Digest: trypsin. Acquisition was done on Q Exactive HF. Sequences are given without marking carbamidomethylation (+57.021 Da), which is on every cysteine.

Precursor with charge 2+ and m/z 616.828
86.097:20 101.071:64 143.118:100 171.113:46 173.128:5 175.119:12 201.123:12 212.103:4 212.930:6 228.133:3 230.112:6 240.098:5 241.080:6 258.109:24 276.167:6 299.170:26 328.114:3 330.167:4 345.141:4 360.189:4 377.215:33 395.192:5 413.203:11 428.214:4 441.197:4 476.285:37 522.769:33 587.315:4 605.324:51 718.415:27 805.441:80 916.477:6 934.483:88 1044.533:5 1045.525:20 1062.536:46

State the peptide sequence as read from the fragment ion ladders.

The precursor at m/z 616.828, charge 2+, has a neutral mass of 1231.641 Da.

y ions read from the C-terminal end; the starting point is water plus a proton (19.018):
y1 175.119: +156.101 = R
y2 276.167: +101.048 = T
y3 377.215: +101.048 = T
y4 476.285: +99.070 = V
y5 605.324: +129.039 = E
y6 718.415: +113.091 = L/I
y7 805.441: +87.026 = S
y8 934.483: +129.042 = E
y9 1062.536: +128.053 = Q
What is left from the last y ion to MH+: 170.11 = tentatively A + V, or G + L/I, order unknown

For the b series, read from the N-terminus and start from a proton (1.007):
b2 171.113: +170.106 = tentatively A + V, or G + L/I, order unknown
b3 299.170: +128.057 = Q
b4 428.214: +129.044 = E

Reading, N- to C-terminus: [170.106 Da]QESLEVTTR (unresolved stretches are given as masses). I and L are not distinguished.

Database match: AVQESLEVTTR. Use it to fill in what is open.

AV accounts for the 170.106 gap (calc. 170.106).
Peptide mass: 1231.641 Da (calculated).

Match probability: 0.99
Explained peaks: 143.12 is a2, 934.48 is y8, 805.44 is y7, 101.07 is imm(Q), 605.32 is y5, 171.11 is b2, 1062.54 is y9, 476.29 is y4, 522.77 is y9-H2O(2+), 377.22 is y3, 718.42 is y6, 299.17 is b3, 258.11 is QE internal, 86.10 is imm(L/I), 1045.53 is y9-NH3, 175.12 is y1, 201.12 is SL internal, 276.17 is y2, 916.48 is y8-H2O, 230.11 is QE-CO internal, 240.10 is QE-H2O internal, 1044.53 is y9-H2O, 173.13 is SL-CO internal, 345.14 is QES internal, 428.21 is b4, 587.32 is y5-H2O, 330.17 is ESL internal, 360.19 is y3-NH3, 228.13 is VQ internal